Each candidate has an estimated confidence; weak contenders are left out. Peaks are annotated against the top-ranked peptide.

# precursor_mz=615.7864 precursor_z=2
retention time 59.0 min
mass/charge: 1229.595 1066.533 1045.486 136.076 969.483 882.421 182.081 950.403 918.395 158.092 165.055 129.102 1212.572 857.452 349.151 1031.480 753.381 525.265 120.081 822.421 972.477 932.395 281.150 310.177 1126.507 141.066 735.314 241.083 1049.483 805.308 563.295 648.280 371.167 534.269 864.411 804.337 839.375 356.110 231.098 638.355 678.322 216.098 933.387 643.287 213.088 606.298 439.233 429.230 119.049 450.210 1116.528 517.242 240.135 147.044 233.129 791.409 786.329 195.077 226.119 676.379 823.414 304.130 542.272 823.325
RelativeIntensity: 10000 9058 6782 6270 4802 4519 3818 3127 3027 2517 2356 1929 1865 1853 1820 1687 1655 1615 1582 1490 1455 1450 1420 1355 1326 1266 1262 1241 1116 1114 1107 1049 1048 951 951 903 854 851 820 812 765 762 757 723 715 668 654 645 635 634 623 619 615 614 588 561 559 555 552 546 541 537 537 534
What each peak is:
136.076,immonium Y
158.092,a2
182.081,y1
310.177,y2
349.151,b3
525.265,y4
638.355,y5
753.381,y6
864.411,y7-H2O
882.421,y7
1031.480,b9-H2O
1045.486,y8
1049.483,b9
1116.528,y9
Top candidate: NAYEDLSQKY, 99%
Intensity explained: 33% | Bonds covered: 8 of 9 | Protein: Centromere protein F (CENPF, P49454) | Residues: 1034-1043 | Neutral mass: 1229.558 Da | Residues the ladder does not order: S7-Q8

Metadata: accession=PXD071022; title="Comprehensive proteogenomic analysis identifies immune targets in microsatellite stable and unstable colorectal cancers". The analysed material came from Homo sapiens. Take into account that no protease digestion was applied to these peptides. Data acquired on Orbitrap Ascend.